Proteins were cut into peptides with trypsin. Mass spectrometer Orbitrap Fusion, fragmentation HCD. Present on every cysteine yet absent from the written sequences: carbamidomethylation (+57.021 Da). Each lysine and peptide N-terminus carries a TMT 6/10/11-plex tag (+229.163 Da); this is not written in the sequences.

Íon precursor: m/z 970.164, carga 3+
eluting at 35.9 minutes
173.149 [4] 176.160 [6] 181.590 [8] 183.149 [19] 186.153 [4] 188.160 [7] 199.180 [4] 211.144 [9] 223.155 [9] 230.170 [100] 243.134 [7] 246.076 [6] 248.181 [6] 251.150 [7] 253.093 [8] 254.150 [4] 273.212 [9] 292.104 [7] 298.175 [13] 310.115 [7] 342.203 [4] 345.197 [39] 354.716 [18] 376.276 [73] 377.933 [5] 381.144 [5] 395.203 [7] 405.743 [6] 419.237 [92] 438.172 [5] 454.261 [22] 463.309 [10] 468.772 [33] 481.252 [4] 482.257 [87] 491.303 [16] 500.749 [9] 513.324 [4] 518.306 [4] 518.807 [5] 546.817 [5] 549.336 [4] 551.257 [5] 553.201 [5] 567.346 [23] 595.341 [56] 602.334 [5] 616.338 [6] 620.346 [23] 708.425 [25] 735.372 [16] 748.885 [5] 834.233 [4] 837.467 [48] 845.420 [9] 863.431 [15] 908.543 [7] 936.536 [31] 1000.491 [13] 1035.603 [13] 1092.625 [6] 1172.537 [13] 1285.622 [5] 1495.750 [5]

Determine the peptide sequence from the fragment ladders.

Precursor at m/z 970.164 and 3+, hence neutral mass 2907.470 Da.

y series read C-terminus first; origin at water plus a proton (19.018):
y1 376.276: +357.258 = K(+229.16)
y2 491.303: +115.027 = D
y3 620.346: +129.043 = E
y4 735.372: +115.026 = D
y5 863.431: +128.059 = Q
y6 1000.491: +137.060 = H
y8 1172.537: +172.046 = tentatively D + G, order unknown
y9 1285.622: +113.085 = L/I
y11 1495.750: +210.128 = tentatively L/I + P, order unknown
What remains between the final y ion and the whole peptide (MH+)? 1412.73 = a gap that this step does not resolve

b series, N-terminal end first, starting from the mass of a proton (1.007):
b1 345.197: +344.190 = D with the terminal +229.16
b2 482.257: +137.060 = H
b3 595.341: +113.084 = L/I
b4 708.425: +113.084 = L/I
b5 837.467: +129.042 = E
b6 936.536: +99.069 = V
b7 1035.603: +99.067 = V
b8 1092.625: +57.022 = G

From b 1092.625, y 1495.750 and the neutral mass: 321.11 = a gap that this step does not resolve

Sequence with mass gaps: DHLLEVVG<gap 321.11><gap 210.128>L<gap 172.046>HQDEDK. L is written for L/I.

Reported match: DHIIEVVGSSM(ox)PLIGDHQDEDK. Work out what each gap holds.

The gap of 321.11 is SSM(ox), calculated 321.099.
The gap of 210.128 is PL, calculated 210.137.
The gap of 172.046 is GD, calculated 172.048.
The whole peptide comes to 2907.469 Da, against 2907.470 measured.

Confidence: confident
Peaks accounted for: 376.28 (y1) | 491.30 (y2) | 620.35 (y3) | 735.37 (y4) | 863.43 (y5) | 1000.49 (y6) | 500.75 (y6^2+) | 1172.54 (y8) | 1285.62 (y9) | 1495.75 (y11) | 345.20 (b1) | 482.26 (b2) | 595.34 (b3) | 298.18 (b3^2+) | 708.43 (b4) | 354.72 (b4^2+) | 837.47 (b5) | 419.24 (b5^2+) | 936.54 (b6) | 468.77 (b6^2+) | 1035.60 (b7) | 518.31 (b7^2+) | 1092.63 (b8) | 546.82 (b8^2+) | 602.33 (y3-H2O) | 845.42 (y5-H2O) | 454.26 (a2) | 567.35 (a3) | 908.54 (a6) | 183.15 (int. PL-CO) | 211.14 (int. PL) | 223.16 (int. HI-CO) | 243.13 (int. IE) | 251.15 (int. HI) | 253.09 (int. DH) | 310.12 (int. GDH) | 342.20 (int. IEV) | 438.17 (int. GDHQ) | 230.17 (intact tag) | 518.81 (b7^2+ M+1)